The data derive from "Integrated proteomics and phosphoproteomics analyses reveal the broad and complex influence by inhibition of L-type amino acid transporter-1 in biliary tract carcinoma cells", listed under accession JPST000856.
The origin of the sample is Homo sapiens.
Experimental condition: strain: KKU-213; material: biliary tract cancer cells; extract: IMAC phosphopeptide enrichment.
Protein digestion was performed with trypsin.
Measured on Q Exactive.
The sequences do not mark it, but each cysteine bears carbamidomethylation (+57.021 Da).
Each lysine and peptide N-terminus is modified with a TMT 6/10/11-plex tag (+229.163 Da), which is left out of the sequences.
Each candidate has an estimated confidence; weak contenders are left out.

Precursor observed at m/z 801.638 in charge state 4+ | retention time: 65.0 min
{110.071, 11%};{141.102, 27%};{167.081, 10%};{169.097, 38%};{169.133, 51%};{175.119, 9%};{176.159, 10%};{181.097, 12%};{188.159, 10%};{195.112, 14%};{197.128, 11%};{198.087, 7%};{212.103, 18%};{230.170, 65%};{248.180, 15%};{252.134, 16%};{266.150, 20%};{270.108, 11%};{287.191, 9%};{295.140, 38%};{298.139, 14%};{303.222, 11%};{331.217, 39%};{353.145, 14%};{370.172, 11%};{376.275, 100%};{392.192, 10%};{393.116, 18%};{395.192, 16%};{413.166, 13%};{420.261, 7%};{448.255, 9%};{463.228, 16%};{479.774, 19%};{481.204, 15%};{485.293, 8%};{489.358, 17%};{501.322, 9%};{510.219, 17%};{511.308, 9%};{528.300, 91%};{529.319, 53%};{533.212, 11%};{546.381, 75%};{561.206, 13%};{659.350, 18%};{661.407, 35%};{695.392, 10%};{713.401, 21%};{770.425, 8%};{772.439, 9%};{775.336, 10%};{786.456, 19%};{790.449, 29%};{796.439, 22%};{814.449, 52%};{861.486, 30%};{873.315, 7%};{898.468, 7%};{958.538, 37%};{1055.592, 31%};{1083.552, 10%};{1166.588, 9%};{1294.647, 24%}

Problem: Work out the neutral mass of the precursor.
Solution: Using (m/z − 1.00728) × 4, the mass is 3202.523 Da.

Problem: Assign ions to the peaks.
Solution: int. PA-CO at 141.10 | int. PA at 169.10 | int. PV-CO at 169.13 | int. PP at 195.11 | int. PV at 197.13 | int. PN at 212.10 | intact tag at 230.17 | int. PAP at 266.15 | int. PGD at 270.11 | int. PAE at 298.14 | a1 at 303.22 | b1 at 331.22 | y1 at 376.28 | int. PNT[Phospho] at 393.12 | int. PPAE at 395.19 | int. PAED at 413.17 | y7²⁺ at 479.77 | y2 at 489.36 | a3 at 501.32 | int. PPAED at 510.22 | b3-H2O at 511.31 | y8²⁺ at 528.30 | b3 at 529.32 | y3 at 546.38 | int. PNT[Phospho]PA at 561.21 | y4 at 661.41 | b5-H2O at 695.39 | b5 at 713.40 | y5-H2O at 772.44 | a6 at 786.46 | y5 at 790.45 | b6-H2O at 796.44 | b6 at 814.45 | y6 at 861.49 | y7 at 958.54 | y8 at 1055.59 | b9 at 1083.55 | b10-H3PO4 at 1166.59 | b11-H3PO4 at 1294.65

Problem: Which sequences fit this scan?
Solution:
#1 TPTPSTPGDT[Phospho]QPNT[Phospho]PAPVPPAEDGIK - 0.99

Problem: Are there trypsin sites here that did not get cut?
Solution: It has none.

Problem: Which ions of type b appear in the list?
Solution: b1, b3, b5, b6 and b9.

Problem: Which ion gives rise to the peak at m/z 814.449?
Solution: m/z 814.449 = b6; the first 6 residues (TPTPST), charge 1+.